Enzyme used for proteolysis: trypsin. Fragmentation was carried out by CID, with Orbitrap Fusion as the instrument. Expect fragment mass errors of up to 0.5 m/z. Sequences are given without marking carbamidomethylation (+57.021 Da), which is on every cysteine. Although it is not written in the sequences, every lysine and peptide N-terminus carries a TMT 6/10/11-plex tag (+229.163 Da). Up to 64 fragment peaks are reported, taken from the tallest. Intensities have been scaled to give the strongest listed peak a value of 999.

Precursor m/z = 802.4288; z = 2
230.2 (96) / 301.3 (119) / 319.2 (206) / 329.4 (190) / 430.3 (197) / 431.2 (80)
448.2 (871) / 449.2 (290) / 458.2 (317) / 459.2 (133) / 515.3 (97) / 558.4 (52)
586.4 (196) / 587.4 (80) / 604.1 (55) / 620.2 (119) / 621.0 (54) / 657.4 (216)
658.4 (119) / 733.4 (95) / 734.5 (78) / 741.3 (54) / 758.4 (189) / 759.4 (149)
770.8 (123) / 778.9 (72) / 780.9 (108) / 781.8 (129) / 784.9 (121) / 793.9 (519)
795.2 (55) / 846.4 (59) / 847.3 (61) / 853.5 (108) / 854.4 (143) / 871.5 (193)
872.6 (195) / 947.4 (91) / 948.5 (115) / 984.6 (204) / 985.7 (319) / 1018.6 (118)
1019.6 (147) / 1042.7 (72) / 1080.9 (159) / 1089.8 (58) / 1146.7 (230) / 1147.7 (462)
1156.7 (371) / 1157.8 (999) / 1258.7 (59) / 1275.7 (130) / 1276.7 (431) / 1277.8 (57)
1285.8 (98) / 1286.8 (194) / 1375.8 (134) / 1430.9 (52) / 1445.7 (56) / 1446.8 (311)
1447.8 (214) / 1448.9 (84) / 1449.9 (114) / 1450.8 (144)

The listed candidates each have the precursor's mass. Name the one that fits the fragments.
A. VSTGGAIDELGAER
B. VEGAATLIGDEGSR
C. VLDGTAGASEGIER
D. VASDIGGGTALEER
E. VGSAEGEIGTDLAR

Best fit: B

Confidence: 0.99
Fragment annotation:
- a1+, 301.3
- y3+, 319.2
- b1+, 329.4
- a2+, 430.3
- y4+, 448.2
- y4+ isotope, 449.2
- b2+, 458.2
- b2+ isotope, 459.2
- b3+, 515.3
- a4+, 558.4
- b4+, 586.4
- b4+ isotope, 587.4
- y6+, 620.2
- y6+ isotope, 621.0
- b5+, 657.4
- b5+ isotope, 658.4
- y7+, 733.4
- b6+, 758.4
- y8+, 846.4
- b7-H2O+, 853.5
- b7+, 871.5
- y9+, 947.4
- b8+, 984.6
- y10+, 1018.6
- y11+, 1089.8
- y12+, 1146.7
- b10+, 1156.7
- y13-NH3+, 1258.7
- y13+, 1275.7
- b11+, 1285.8